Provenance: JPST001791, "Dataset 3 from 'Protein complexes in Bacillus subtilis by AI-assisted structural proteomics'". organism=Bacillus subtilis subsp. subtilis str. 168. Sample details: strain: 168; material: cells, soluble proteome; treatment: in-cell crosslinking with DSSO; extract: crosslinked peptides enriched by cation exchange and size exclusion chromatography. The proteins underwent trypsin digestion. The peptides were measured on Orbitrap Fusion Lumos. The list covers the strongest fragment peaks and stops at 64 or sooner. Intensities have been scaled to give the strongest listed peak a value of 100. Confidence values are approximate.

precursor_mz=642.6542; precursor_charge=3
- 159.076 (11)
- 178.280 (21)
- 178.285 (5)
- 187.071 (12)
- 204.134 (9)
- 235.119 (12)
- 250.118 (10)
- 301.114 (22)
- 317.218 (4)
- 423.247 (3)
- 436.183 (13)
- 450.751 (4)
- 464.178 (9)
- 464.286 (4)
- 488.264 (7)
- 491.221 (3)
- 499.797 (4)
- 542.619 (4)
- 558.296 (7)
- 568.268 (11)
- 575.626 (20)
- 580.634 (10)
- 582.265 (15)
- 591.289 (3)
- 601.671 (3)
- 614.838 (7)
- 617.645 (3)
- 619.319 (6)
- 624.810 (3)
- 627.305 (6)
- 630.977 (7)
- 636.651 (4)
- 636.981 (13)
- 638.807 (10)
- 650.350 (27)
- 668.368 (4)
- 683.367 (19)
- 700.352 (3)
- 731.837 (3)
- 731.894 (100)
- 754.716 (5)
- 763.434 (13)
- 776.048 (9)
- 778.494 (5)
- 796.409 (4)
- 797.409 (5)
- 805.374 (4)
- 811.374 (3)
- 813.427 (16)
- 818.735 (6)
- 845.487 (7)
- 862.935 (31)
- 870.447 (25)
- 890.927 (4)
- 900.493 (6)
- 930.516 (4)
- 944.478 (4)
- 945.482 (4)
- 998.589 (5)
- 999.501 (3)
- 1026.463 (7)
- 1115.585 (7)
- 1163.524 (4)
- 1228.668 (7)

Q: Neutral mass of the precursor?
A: Computed: 1924.941 Da. Method: (m/z − 1.00728) × 3.

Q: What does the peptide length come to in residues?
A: Number of residues: 17.

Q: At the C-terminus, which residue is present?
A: Lysine, K.

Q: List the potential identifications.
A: GENYPHLSQHIGEFLGK (99%)

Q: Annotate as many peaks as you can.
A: 204.13 is y(2), 317.22 is y(3), 464.29 is y(4), 650.35 is y(6), 763.43 is y(7), 900.49 is y(8), 450.75 is y(8)^2, 1115.59 is y(10), 558.30 is y(10)^2, 1228.67 is y(11), 614.84 is y(11)^2, 683.37 is y(12)^2, 731.89 is y(13)^2, 813.43 is y(14)^2, 542.62 is y(14)^3, 870.45 is y(15)^2, 580.63 is y(15)^3, 187.07 is b(2), 301.11 is b(3), 464.18 is b(4), 811.37 is b(7), 1026.46 is b(9), 1163.52 is b(10), 582.27 is b(10)^2, 638.81 is b(11)^2, 731.84 is b(13)^2, 805.37 is b(14)^2, 159.08 is a(2), 436.18 is a(4), 636.65 is p-H2O^3, 636.98 is p-NH3^3, 235.12 is PH internal, 700.35 is PHLSQH internal